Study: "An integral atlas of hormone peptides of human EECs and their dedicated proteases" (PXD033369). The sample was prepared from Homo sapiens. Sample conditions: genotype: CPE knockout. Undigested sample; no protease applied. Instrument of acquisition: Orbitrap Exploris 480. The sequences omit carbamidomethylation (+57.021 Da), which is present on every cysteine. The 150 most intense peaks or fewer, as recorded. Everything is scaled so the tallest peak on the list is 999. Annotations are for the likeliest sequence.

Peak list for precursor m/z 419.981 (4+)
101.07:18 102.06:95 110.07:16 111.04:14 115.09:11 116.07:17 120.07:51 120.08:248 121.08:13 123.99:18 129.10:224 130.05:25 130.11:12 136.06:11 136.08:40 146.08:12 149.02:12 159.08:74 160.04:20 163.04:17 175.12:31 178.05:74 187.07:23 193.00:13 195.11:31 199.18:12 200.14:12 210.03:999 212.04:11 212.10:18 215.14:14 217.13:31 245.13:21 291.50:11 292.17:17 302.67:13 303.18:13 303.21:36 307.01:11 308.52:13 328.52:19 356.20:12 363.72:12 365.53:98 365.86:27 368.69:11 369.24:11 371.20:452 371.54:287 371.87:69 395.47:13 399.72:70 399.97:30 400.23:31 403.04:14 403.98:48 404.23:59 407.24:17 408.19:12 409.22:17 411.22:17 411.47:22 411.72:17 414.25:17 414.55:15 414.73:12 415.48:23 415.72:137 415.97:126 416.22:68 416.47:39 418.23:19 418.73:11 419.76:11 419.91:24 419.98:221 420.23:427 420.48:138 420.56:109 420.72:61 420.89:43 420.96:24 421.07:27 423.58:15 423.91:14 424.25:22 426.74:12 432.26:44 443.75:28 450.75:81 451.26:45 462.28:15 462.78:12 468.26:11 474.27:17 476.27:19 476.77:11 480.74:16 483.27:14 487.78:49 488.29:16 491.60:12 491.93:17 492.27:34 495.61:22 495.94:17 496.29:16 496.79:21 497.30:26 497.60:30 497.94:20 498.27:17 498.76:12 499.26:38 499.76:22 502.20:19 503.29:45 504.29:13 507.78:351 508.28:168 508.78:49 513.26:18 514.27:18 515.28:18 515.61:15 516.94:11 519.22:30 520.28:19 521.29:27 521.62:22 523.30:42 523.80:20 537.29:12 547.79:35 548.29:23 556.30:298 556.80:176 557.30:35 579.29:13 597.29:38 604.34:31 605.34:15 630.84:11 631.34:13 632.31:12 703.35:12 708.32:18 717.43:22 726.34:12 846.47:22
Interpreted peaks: 101.07 (imm(Q)); 102.06 (imm(E)); 175.12 (y1); 302.67 (y5^2+); 303.21 (y2); 403.98 (p-CH4SO^4+); 404.23 (p-CH4SO^4+ M+1); 414.25 (y3-H2O); 414.73 (y7-H2O^2+); 415.48 (p-H2O^4+); 415.72 (p-NH3^4+); 415.97 (p-NH3^4+ M+1); 416.22 (p-NH3^4+ M+2); 416.47 (p-NH3^4+ M+3); 432.26 (y3); 480.74 (b8^2+); 487.78 (y8^2+); 488.29 (y8^2+ M+1); 502.20 (b4-NH3); 503.29 (y4); 516.94 (y13^3+); 519.22 (b4); 523.30 (y9^2+); 523.80 (y9^2+ M+1); 537.29 (b9^2+); 579.29 (b10-NH3^2+); 604.34 (y5); 605.34 (y5 M+1); 632.31 (b5); 703.35 (b6); 717.43 (y6); 846.47 (y7)
Best hit: KM(+15.99)DQLAKELTAEKR
Chance of being right: 90%
Mods: oxidation on M2
Calculated monoisotopic mass: 1675.8927 Da
Intensity explained: 15%
Backbone bonds with an ion: 11 of 13
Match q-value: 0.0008
Order not shown by the fragments: M2-Q4